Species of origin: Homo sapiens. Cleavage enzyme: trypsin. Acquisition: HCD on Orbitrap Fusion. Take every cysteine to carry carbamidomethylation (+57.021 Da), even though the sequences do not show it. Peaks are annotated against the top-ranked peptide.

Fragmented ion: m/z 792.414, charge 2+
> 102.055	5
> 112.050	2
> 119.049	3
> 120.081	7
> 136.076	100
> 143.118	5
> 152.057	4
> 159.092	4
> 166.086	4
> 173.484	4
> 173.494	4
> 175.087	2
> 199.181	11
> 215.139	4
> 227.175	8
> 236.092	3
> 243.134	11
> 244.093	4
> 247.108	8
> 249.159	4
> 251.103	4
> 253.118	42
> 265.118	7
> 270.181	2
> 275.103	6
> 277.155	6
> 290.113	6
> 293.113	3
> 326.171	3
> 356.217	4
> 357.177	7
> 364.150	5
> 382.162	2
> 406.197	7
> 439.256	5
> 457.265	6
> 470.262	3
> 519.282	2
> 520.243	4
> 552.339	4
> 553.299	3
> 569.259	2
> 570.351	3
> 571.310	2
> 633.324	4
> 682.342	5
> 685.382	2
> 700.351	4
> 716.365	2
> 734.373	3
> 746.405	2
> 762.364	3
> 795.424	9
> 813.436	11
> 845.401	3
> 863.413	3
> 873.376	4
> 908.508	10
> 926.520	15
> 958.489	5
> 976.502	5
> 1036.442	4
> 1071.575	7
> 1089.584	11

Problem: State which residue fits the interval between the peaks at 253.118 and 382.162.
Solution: gap=129.044; residue=glutamate (E); residue mass=129.043

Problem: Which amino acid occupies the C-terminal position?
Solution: A = alanine.

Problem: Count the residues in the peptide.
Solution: The peptide has 13 residues.

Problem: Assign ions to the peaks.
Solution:
253.118: y2 +YA
382.162: y3 +E
227.175: b2 +LL
356.217: b3 +E
457.265: b4 +T
570.351: b5 +I
685.382: b6 +D
813.436: b7 +Q
926.520: b8 +L
1089.584: b9 +Y
364.150: y3-H2O
439.256: b4-H2O
552.339: b5-H2O
795.424: b7-H2O
908.508: b8-H2O
1071.575: b9-H2O
199.181: a2
215.139: int(TI)
243.134: int(LE)
244.093: int(DQ)
249.159: int(LY-CO)
265.118: int(EY-CO)
275.103: int(EY-H2O)
277.155: int(LY)
293.113: int(EY)
357.177: int(IDQ)
406.197: int(YLE)
470.262: int(IDQL)
519.282: int(LYLE)
520.243: int(DQLY)
569.259: int(YLEY)
102.055: E immonium
136.076: Y immonium

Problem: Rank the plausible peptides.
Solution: LLETIDQLYLEYA
Chance of being right: 99%
Other candidates: nothing close

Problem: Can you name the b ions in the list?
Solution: b2, b3, b4, b5, b6, b7, b8 and b9.

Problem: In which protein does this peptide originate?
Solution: Alpha-actinin-1 (ACTN1, P12814), residues 503 to 515.

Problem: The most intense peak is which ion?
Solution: It is Y immonium at m/z 136.076: the immonium ion of tyrosine.